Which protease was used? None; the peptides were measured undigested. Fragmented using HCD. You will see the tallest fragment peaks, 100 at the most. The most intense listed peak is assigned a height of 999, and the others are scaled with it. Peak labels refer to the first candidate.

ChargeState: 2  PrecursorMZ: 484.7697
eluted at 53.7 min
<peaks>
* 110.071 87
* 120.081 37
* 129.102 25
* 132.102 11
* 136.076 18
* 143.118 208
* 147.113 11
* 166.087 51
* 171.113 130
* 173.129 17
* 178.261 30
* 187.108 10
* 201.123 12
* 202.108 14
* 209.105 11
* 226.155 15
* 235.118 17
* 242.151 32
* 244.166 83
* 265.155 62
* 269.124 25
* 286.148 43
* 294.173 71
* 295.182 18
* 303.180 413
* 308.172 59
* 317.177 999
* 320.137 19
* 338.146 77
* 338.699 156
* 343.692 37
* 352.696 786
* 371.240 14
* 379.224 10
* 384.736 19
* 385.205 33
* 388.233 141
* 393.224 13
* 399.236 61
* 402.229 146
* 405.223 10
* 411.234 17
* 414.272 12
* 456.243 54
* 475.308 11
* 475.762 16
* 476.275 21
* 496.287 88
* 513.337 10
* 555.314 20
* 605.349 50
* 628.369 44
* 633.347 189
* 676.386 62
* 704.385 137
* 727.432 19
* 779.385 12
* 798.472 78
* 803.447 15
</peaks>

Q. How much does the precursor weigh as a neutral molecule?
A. Using (m/z − 1.00728) × 2, the mass is 967.525 Da.

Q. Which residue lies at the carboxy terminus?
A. F = phenylalanine.

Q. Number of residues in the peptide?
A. The peptide is 8 residues long.

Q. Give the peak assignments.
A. b5 2+ = 317.177 | b6 2+ = 352.696 | int(AV-CO) = 143.118 | b5 = 633.347 | b7 2+ = 402.229 | b6 = 704.385 | int(AV) = 171.113 | b4 = 496.287 | immonium H = 110.071 | y2 = 265.155 | a6 = 676.386 | b3 = 399.236 | b5-H2O 2+ = 308.172 | y1 = 166.087 | a5 = 605.349 | b2 = 286.148 | b6-H2O 2+ = 343.692 | immonium F = 120.081 | b2-NH3 = 269.124 | int(PH) = 235.118 | p-H2O 2+ = 475.762 | b7 = 803.447 | a3 = 371.240 | b7-H2O 2+ = 393.224 | int(HA) = 209.105 | int(PHAV) = 405.223

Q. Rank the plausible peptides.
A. ERIPHAVF (99%)